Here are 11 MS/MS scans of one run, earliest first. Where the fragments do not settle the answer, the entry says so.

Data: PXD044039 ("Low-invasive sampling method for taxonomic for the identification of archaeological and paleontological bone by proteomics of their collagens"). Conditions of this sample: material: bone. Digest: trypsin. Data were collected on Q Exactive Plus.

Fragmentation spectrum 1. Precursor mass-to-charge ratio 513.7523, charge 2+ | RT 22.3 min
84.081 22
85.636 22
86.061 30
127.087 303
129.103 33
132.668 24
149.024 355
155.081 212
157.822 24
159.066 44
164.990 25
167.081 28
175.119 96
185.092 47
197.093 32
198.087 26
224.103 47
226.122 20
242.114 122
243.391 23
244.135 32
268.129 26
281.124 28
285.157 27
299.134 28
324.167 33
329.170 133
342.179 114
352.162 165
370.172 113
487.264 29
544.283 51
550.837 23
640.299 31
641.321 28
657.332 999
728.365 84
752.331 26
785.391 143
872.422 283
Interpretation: GPSGDQGPVGR
How sure: weak, 40%
Fragment ions: a2 at 127.087 | b2 at 155.081 | y1 at 175.119 | b3-H2O at 224.103 | b3 at 242.114 | b4-H2O at 281.124 | b4 at 299.134 | y7 at 728.365 | y8 at 785.391 | y9 at 872.422

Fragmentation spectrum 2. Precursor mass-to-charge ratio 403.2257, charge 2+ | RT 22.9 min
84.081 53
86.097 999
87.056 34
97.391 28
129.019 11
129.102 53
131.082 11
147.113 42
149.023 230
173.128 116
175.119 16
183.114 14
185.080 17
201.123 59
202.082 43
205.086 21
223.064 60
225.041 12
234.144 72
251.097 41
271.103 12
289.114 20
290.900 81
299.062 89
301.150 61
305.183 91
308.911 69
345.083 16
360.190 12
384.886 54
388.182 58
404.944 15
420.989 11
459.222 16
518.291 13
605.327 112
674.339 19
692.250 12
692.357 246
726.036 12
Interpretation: ISSNVASK
How sure: weak, 50%
Alternative assignments: LSSNVASK (weak, 50%)
Fragment ions (first sequence): Imm-K-NH3 at 84.081 | Imm-L/I at 86.097 | Imm-N at 87.056 | y1-H2O at 129.102 | y1 at 147.113 | a2 at 173.128 | b2-H2O at 183.114 | b2 at 201.123 | int SN at 202.082 | y2 at 234.144 | int SSN-H2O at 271.103 | int SSN at 289.114 | int SNV at 301.150 | y3 at 305.183 | int SSNV at 388.182 | y5 at 518.291 | y6 at 605.327 | y7 at 692.357

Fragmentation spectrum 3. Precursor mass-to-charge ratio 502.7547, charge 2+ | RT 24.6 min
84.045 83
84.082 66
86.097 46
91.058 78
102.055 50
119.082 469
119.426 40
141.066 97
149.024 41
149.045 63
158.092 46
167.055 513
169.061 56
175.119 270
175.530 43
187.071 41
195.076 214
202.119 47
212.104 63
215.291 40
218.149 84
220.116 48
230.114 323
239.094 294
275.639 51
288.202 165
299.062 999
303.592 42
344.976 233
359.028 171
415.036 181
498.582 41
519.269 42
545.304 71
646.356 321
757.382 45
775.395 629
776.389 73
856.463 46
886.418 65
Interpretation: TQETQEIR
How sure: weak, 60%
Alternative assignments: TQETQQ[Deamidated]IR (very weak, 20%); TQETQ[Deamidated]QIR (very weak, 10%)
Fragment ions (first sequence): Imm-E-H2O at 84.045 | Imm-L/I at 86.097 | Imm-E at 102.055 | y1-NH3 at 158.092 | y1 at 175.119 | a2 at 202.119 | b2-H2O at 212.104 | b2 at 230.114 | y2 at 288.202 | y4 at 545.304 | y5 at 646.356 | y6-H2O at 757.382 | y6 at 775.395

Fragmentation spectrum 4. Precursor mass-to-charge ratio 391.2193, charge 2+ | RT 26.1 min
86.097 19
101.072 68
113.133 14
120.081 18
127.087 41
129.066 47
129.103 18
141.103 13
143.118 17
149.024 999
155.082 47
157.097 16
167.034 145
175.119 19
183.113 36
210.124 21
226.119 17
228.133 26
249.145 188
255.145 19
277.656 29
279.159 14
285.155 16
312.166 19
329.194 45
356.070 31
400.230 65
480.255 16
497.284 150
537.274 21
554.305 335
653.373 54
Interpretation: GAVGPAGPR
How sure: very strong, 99%
Fragment ions: a2 at 101.072 | int GP-CO at 127.087 | b2 at 129.066 | int VG-CO at 129.103 | int GP at 155.082 | int VG at 157.097 | y1 at 175.119 | b3-H2O at 210.124 | int GPA at 226.119 | b3 at 228.133 | y5++ at 249.145 | y2-NH3 at 255.145 | y6++ at 277.656 | b4 at 285.155 | y3-NH3 at 312.166 | y3 at 329.194 | y4 at 400.230 | y5-NH3 at 480.255 | y5 at 497.284 | y6-NH3 at 537.274 | y6 at 554.305 | y7 at 653.373

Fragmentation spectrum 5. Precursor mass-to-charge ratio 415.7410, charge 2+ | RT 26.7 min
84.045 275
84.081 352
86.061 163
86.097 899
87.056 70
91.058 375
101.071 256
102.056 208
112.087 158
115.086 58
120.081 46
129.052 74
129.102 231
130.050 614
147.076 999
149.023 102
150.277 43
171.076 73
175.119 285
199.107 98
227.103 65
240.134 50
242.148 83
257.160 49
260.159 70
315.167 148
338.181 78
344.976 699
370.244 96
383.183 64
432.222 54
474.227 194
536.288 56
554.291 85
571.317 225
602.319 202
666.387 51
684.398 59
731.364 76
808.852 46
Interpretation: KQISNLQ
How sure: strong, 95%
Fragment ions: Imm-Q-NH3 at 84.045 | Imm-K-NH3 at 84.081 | Imm-L/I at 86.097 | Imm-N at 87.056 | Imm-Q at 101.071 | y1-NH3 at 130.050 | y1 at 147.076 | b2-NH3 at 240.134 | y2-H2O at 242.148 | b2 at 257.160 | y2 at 260.159 | int ISN at 315.167 | b3 at 370.244 | b5-NH3 at 554.291 | b5 at 571.317 | b6-H2O at 666.387 | b6 at 684.398

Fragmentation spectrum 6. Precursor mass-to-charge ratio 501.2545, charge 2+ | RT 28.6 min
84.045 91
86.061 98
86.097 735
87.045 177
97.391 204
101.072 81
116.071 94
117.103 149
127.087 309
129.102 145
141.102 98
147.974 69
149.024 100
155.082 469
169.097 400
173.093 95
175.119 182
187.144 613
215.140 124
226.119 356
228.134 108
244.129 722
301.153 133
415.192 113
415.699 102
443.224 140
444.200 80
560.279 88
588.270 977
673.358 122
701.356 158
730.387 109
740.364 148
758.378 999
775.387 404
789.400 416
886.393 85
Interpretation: RGSTGEIGPAG
How sure: weak, 60%
Fragment ions: Imm-E-H2O at 84.045 | Imm-L/I at 86.097 | int GP-CO at 127.087 | int PA-CO at 141.102 | int GP at 155.082 | int PA at 169.097 | y3-H2O at 226.119 | y3 at 244.129 | y4 at 301.153 | a6 at 560.279 | b6 at 588.270 | a7 at 673.358 | b7 at 701.356 | a8 at 730.387 | b8-H2O at 740.364 | b8 at 758.378

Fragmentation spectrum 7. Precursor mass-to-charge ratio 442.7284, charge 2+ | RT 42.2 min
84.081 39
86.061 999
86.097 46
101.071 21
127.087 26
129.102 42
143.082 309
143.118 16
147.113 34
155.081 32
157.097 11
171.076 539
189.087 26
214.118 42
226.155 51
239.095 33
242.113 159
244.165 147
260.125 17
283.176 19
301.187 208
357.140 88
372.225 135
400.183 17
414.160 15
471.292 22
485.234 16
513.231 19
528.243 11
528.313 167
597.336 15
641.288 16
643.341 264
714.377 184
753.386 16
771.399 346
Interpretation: PGSDGVAGPK
How sure: very strong, 99%
Fragment ions: Imm-K-NH3 at 84.081 | a2 at 127.087 | y1-H2O at 129.102 | y1 at 147.113 | b2 at 155.081 | a3 at 214.118 | y2-H2O at 226.155 | b3 at 242.113 | y2 at 244.165 | y3-H2O at 283.176 | y3 at 301.187 | b4 at 357.140 | y4 at 372.225 | b5 at 414.160 | y5 at 471.292 | a6 at 485.234 | b6 at 513.231 | y6 at 528.313 | b8 at 641.288 | y7 at 643.341

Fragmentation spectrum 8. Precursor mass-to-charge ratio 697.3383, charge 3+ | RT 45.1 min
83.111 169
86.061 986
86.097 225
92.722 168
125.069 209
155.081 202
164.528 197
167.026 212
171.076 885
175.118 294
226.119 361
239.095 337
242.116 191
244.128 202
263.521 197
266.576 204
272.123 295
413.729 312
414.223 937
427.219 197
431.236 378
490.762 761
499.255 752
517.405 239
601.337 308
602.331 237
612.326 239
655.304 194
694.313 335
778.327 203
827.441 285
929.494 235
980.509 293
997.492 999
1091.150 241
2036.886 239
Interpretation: GSPGSDGPAGAPGTPGPQGIAGQR as its M+1 isotope
How sure: strong, 90%
Fragment ions: Imm-L/I at 86.097 | y1 at 175.118 | int GPA at 226.119 | b3 at 242.116 | y8++ at 413.729 | y4 at 431.236 | y10++ at 490.762 | y6 at 601.337 | y10 at 980.509

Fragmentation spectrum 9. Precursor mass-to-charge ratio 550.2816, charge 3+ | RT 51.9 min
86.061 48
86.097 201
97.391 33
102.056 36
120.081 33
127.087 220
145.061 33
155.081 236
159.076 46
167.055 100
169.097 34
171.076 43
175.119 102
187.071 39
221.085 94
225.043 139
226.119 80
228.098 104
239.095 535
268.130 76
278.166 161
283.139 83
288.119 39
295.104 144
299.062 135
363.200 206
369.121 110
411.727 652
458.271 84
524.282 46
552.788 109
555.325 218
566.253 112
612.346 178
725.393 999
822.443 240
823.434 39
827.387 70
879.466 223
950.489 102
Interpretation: GSTGEIGPAGPP[Oxidation]GPP[Oxidation]GLR
How sure: moderate, 75%
Fragment ions: Imm-L/I at 86.097 | Imm-E at 102.056 | int GP-CO at 127.087 | b2 at 145.061 | int GP at 155.081 | int TG at 159.076 | int PA at 169.097 | int P[Oxidation]G at 171.076 | y1 at 175.119 | int GE at 187.071 | int GPA at 226.119 | b3-H2O at 228.098 | int GPP[Oxidation] at 268.130 | y5++ at 278.166 | int GPAG at 283.139 | int TGE at 288.119 | y7++ at 363.200 | y8++ at 411.727 | y4 at 458.271 | y11++ at 524.282 | y12++ at 552.788 | y5 at 555.325 | y6 at 612.346 | y7 at 725.393 | y8 at 822.443 | b10 at 827.387 | y9 at 879.466

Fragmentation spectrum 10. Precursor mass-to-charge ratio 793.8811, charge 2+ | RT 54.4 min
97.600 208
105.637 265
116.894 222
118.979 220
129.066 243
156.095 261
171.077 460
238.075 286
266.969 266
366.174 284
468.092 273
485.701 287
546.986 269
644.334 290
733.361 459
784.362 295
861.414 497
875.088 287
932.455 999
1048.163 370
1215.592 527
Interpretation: QLEYNARNAYTDK as its M+1 isotope
How sure: weak, 50%
Alternative assignments: Q[Deamidated]LEYNARNAYTDK (very weak, 5%)
Fragment ions (first sequence): y10 at 1215.592

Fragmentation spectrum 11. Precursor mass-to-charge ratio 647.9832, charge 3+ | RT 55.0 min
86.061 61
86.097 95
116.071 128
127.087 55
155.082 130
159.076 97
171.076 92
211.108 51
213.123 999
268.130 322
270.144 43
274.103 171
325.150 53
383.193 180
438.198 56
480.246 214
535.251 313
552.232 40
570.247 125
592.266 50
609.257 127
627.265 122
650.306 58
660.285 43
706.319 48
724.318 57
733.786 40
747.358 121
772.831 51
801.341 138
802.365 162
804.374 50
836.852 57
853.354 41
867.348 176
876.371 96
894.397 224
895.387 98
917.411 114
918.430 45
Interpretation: no peptide assigned